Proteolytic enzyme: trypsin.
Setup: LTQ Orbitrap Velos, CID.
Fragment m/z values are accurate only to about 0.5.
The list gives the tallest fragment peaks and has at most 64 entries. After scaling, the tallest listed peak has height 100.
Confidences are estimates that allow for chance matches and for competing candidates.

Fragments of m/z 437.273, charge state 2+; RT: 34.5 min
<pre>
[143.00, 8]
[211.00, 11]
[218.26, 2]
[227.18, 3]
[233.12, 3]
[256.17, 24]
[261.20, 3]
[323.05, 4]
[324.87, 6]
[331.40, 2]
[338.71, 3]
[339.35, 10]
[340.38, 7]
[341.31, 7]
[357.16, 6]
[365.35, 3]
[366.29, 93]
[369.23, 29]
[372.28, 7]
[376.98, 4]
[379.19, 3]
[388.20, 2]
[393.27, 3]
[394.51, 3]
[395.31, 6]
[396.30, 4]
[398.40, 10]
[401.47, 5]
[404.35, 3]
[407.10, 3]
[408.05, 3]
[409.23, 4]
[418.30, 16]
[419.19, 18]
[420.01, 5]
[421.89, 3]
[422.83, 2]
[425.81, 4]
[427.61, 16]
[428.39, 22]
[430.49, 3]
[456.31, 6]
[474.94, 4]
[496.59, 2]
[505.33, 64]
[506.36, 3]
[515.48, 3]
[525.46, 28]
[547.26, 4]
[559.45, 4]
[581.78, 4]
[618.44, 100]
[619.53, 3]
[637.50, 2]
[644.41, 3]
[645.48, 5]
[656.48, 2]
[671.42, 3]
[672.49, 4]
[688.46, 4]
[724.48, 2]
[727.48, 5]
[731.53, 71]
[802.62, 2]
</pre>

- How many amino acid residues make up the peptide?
  A total of 9 residues.

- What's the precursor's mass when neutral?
  872.531 Da, found by subtracting 1.00728 from the m/z and multiplying the difference by 2.

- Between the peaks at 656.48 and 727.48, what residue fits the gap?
  The two peaks differ by 71.00; this matches alanine (A), residue mass 71.04.

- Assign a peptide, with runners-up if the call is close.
  AAILSSLAK, 0.99

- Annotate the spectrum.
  {"y2": 218.26, "y3": 331.40, "y4": 418.30, "y5": 505.33, "y6": 618.44, "y7": 731.53, "y7++": 366.29, "y8": 802.62, "b2": 143.00, "b3": 256.17, "b4": 369.23, "b5": 456.31, "b7": 656.48, "b8": 727.48, "b6-H2O": 525.46, "a4": 341.31, "precursor-H2O++": 428.39, "y5 M+1": 506.36, "y6 M+1": 619.53}

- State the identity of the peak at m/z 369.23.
  m/z: 369.23 | Ion: b4 | Description: the first 4 residues (AAIL), charge 1+

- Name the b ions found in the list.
  b2, b3, b4, b5, b7 and b8.

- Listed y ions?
  y2, y3, y4, y5, y6, y7 and y8.